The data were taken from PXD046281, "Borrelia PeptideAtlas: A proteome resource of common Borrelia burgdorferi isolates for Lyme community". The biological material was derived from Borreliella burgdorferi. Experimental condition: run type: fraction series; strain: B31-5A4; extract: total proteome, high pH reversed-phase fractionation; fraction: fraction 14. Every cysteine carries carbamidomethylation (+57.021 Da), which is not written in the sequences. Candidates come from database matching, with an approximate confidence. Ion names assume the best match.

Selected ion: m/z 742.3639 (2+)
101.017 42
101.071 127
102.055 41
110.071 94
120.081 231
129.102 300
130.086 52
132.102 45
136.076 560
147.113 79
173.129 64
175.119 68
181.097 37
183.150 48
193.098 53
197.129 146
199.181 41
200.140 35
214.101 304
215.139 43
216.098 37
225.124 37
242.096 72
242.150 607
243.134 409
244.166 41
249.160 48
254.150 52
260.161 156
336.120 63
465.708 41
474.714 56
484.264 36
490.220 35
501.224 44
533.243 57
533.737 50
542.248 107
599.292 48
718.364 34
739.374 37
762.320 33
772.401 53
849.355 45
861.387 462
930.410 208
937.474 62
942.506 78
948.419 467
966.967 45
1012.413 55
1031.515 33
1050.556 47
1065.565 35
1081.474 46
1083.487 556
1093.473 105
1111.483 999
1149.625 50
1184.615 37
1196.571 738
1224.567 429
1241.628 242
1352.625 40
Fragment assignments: no assignments
Peptide matches: no peptide assigned